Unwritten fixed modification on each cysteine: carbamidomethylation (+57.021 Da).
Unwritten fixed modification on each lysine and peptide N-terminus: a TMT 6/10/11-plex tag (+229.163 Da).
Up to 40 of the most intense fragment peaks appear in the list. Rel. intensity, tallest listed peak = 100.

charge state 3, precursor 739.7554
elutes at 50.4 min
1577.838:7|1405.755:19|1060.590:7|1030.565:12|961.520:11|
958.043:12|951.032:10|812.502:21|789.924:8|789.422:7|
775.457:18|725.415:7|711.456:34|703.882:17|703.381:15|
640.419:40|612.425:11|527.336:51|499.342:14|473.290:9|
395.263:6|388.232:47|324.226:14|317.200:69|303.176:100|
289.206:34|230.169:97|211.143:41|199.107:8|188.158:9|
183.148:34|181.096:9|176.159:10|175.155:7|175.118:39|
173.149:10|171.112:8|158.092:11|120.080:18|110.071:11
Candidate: SPLIATPTFVADKDGAR (prob. 0.99)
Mods: only the fixed ones
Monoisotopic mass: 2216.2571 Da
Explained intensity: 93%
Bond coverage: 10 of 16
Source protein: Nuclear receptor subfamily 2 group C member 2 (Nr2c2, P49117)
Residues: 219-235
Organism: Mus musculus
Precursor neutral mass: 2216.244 Da
Residues the ladder does not order: P2-L3, P7-F9, A11-D12, K13-D14, G15-A16
Fragment annotation: 120.080 -> imm(F), 158.092 -> y1-NH3, 171.112 -> internal VA, 175.118 -> y1, 181.096 -> internal TP-H2O, 183.148 -> internal PL-CO, 199.107 -> internal TP, 211.143 -> internal PL, 230.169 -> cleaved tag, 289.206 -> a1, 303.176 -> y3, 317.200 -> b1, 324.226 -> internal PLI, 388.232 -> y5 2+, 395.263 -> internal PLIA, 473.290 -> internal DK, 499.342 -> a3, 527.336 -> b3, 612.425 -> a4, 640.419 -> b4, 703.381 -> y11 2+, 703.882 -> y11 2+ isotope, 711.456 -> b5, 775.457 -> y5, 789.422 -> y13 2+, 789.924 -> y13 2+ isotope, 812.502 -> b6, 951.032 -> y16 2+, 958.043 -> b14 2+, 961.520 -> y7, 1060.590 -> y8, 1405.755 -> y11, 1577.838 -> y13

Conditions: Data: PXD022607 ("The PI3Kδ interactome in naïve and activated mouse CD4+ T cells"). Species of origin: Mus musculus. Conditions of this sample: material: CD4+ T cell blasts; extract: streptavidin affinity purification; mixed: p110δ-AviTag vs control pull-down, unstimulated vs TCR-stimulated. The digesting enzyme was trypsin. Fragmentation: HCD; instrument: Q Exactive Plus.